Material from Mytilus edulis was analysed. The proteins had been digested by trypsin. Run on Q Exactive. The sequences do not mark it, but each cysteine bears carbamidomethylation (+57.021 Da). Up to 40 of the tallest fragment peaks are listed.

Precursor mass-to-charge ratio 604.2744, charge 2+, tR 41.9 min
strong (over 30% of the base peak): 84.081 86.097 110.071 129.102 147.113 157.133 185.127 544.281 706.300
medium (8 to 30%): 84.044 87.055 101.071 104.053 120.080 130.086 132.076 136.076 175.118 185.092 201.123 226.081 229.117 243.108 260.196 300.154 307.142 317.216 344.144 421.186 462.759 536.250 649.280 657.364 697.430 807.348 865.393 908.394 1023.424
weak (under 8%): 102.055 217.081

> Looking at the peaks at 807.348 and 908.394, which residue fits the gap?
Subtraction gives 101.046, which matches the residue mass of threonine (T) (101.048).

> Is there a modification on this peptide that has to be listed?
No modification to report.

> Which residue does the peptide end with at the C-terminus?
Lysine [K].

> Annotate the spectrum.
mz,ion
147.113,y1 +K
421.186,y3 +CN
649.280,y5 +PM
706.300,y6 +G
807.348,y7 +T
908.394,y8 +T
1023.424,y9 +D
185.127,b2 +AL
300.154,b3 +D
129.102,y1-H2O
130.086,y1-NH3
157.133,a2
201.123,internal LD-CO
217.081,internal DT
229.117,internal LD
84.081,immonium K-NH3
86.097,immonium L/I
87.055,immonium N
104.053,immonium M

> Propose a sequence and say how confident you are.
ALDTTGPMCNK, 0.99

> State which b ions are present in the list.
b2 and b3.